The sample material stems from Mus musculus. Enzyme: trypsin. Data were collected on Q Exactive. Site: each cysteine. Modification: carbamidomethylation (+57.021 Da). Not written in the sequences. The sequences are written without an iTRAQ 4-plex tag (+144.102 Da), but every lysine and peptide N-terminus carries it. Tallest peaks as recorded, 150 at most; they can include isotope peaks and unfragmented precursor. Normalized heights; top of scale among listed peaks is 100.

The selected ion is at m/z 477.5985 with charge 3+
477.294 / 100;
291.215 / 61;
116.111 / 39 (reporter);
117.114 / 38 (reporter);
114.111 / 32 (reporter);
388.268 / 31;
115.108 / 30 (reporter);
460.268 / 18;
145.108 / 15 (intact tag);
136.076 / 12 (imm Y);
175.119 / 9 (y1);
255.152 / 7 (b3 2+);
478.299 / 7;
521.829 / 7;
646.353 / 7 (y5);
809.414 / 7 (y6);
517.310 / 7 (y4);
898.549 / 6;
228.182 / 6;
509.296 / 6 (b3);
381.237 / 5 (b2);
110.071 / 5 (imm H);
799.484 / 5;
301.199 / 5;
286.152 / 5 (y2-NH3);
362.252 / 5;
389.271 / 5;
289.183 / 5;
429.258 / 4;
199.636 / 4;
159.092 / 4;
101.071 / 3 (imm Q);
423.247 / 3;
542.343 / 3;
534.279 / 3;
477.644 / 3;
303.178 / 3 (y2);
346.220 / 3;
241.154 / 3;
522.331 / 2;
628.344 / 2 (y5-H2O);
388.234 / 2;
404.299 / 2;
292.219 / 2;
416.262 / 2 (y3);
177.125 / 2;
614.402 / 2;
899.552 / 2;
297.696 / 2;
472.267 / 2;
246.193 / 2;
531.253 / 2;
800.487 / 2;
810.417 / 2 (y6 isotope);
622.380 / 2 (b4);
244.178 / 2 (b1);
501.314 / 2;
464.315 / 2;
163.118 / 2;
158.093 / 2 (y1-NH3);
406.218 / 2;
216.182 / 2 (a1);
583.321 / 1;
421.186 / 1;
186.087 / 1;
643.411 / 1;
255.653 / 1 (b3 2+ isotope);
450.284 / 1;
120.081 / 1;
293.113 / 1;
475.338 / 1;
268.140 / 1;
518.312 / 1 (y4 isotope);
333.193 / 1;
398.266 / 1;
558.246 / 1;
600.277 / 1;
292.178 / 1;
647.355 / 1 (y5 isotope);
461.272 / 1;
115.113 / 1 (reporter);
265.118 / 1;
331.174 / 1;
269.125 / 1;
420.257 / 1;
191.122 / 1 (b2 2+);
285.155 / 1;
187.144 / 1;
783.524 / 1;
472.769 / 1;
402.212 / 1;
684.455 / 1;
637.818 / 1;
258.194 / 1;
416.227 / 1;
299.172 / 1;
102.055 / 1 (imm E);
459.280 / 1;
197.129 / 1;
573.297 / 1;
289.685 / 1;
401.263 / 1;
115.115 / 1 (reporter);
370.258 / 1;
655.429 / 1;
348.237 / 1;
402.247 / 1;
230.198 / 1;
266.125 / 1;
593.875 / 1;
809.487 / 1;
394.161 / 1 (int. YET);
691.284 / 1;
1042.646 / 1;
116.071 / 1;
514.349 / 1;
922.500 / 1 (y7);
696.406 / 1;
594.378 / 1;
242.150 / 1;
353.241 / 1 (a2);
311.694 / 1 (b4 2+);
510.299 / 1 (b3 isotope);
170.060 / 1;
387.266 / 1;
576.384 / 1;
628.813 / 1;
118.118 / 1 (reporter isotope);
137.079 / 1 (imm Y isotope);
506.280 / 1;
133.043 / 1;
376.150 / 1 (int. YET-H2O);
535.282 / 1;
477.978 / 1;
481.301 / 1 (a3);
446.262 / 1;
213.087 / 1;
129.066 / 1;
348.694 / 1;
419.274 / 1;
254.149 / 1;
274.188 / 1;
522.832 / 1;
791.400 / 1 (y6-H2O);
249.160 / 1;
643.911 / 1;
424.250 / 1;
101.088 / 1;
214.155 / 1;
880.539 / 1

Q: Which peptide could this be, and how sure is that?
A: VHQLYETIQR - almost certain

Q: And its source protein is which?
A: Dynactin subunit 2 (Dctn2, Q99KJ8), residues 310 to 319.

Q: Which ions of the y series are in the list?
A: y1, y2, y3, y4, y5, y6 and y7.

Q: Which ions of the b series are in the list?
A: b1, b2, b3 and b4.